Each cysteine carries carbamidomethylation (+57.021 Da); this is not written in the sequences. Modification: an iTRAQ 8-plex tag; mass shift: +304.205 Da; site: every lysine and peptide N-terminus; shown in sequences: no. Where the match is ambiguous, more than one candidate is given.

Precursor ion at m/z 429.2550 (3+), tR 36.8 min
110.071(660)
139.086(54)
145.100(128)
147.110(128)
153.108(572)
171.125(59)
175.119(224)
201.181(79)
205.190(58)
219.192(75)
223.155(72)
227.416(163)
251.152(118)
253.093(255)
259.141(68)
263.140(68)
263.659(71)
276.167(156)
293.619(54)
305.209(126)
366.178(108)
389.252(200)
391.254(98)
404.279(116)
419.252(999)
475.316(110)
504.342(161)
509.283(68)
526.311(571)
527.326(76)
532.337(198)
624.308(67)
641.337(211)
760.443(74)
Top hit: NLLDHLTR 0.99
Molecular formula: C49[13C]7H96N17[15N]O16; Monoisotopic mass: 1284.7457 Da; Cleavages seen: 7 of 7; Observed mass: 1284.743 Da; Residues the ladder does not order: none
Annotation: y1 175.119, y2 276.167, y3 389.252, y4 526.311, y4 2+ 263.659, y5 641.337, b1 419.252, b2 532.337, y2-NH3 259.141, y4-NH3 509.283, y5-NH3 624.308, a2 504.342, HL-CO internal 223.155, HL internal 251.152, DH internal 253.093, LDH internal 366.178, imm(H) 110.071

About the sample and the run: Species of origin: Capra hircus. Conditions of this sample: strain: Anhui white goat; material: ovary; itraq mix: prepubertal and pubertal ovaries. The protein sample was treated with trypsin for digestion. For these measurements the instrument was Q Exactive HF.